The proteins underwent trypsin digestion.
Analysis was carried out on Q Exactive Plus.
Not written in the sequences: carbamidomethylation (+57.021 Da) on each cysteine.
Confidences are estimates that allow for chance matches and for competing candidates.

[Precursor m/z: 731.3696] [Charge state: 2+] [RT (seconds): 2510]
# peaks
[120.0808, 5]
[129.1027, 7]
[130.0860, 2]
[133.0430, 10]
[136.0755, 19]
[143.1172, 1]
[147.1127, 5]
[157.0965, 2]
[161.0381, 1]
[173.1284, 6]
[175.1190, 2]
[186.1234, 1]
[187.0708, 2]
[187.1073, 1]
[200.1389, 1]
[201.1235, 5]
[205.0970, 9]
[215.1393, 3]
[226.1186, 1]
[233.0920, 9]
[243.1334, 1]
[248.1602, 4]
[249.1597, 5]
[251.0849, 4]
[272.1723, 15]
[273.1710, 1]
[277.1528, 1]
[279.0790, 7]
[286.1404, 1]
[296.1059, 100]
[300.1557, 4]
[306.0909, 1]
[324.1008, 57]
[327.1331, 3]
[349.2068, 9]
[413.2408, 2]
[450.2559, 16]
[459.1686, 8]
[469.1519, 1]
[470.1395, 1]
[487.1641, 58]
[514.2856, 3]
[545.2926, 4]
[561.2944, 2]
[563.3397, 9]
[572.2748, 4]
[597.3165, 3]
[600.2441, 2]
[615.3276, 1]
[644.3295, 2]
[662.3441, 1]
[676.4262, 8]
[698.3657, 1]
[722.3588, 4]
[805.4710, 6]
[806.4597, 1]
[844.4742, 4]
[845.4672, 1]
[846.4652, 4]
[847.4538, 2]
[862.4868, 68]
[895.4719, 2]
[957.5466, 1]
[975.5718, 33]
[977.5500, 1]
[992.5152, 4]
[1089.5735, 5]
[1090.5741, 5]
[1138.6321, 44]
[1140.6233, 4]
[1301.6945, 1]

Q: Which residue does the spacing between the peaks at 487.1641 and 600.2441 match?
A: The residue matching the gap of 113.0800 is leucine or isoleucine (L/I), residue mass 113.0841.

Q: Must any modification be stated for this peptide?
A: Modifications to report: none.

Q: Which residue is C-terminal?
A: Lysine, i.e. K.

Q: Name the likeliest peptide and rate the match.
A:
1. CYYIGEILTTTK (99%)

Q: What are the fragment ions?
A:
296.11	a(2)
862.49	y(8)
487.16	b(3)
324.10	b(2)
1138.63	y(10)
975.57	y(9)
136.08	Y immonium
450.26	y(4)
133.04	a(1)
563.34	y(5)
349.21	y(3)
676.43	y(6)
459.17	a(3)
129.10	y(1)-H2O
805.47	y(7)
249.16	YI-CO internal
147.11	y(1)
300.16	IGE internal
248.16	y(2)
844.47	y(8)-H2O
722.36	parent-H2O^2+
215.14	LT internal
327.13	YY internal
187.07	GE internal
130.09	y(1)-NH3
600.24	b(4)
413.24	IGEI internal
469.15	b(3)-H2O
277.15	YI internal
1301.69	y(11)
306.09	b(2)-H2O
845.47	y(8)-NH3
243.13	EI internal
Further peaks fit a co-eluting peptide: GVESGAMDPQQFVAITSANAAK [z=3] - b(2) 157.10, b(3) 286.14, y(6) 561.29, y(7) 662.34, y(9) 846.47